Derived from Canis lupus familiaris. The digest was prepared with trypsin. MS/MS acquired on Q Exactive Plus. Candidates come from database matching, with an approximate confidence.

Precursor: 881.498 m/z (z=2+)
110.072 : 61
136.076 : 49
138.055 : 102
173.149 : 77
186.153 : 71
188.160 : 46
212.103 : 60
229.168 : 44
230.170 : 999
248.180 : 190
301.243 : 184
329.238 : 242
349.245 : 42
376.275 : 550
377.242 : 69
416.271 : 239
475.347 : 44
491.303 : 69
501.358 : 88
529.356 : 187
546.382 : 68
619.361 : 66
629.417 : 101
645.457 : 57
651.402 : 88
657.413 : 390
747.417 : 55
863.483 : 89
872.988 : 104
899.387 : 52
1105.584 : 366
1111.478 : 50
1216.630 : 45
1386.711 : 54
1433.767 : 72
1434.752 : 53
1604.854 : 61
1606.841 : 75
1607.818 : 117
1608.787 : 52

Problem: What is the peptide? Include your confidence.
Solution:
1. [TMT6plex]-VSLQPNFQQDK[TMT6plex]	very high

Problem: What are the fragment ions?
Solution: 376.275 y1; 491.303 y2; 619.361 y3; 747.417 y4; 1105.584 y7; 1433.767 y10; 329.238 b1; 416.271 b2; 529.356 b3; 657.413 b4; 1386.711 b10; 301.243 a1; 501.358 a3; 629.417 a4; 872.988 parent-NH3++; 212.103 int. PN; 230.170 cleaved tag